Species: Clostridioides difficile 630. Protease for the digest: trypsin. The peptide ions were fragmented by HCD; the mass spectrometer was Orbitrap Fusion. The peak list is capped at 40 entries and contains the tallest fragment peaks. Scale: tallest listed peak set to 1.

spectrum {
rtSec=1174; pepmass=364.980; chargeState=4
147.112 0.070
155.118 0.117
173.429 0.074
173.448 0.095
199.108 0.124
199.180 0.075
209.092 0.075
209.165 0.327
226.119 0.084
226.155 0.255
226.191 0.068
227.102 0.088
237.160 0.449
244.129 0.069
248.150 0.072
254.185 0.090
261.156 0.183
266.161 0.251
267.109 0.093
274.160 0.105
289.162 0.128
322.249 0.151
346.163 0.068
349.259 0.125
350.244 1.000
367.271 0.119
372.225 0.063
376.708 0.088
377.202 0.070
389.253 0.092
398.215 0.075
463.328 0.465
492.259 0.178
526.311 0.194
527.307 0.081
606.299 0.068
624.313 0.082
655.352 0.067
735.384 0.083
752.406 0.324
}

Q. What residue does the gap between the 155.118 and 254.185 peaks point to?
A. A gap of 99.067 fits valine (V), residue mass 99.068.

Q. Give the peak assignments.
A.
mz,ion
147.112,y1
155.118,b1
199.108,int PE-CO
209.092,int PE-H2O
226.155,int PK
226.191,a2
227.102,int PE
237.160,b2-NH3
244.129,y2-NH3
254.185,b2
261.156,y2
266.161,int HK
267.109,int EH
349.259,b3-H2O
350.244,b3-NH3
367.271,b3
372.225,y3-NH3
376.708,y6²⁺
389.253,y3
463.328,b4-NH3
492.259,int KPEH
526.311,y4
606.299,int PEHKN
655.352,y5
735.384,y6-NH3
752.406,y6

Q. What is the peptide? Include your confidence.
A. [+26.0157]-KVLLPKPEHKNK [90%]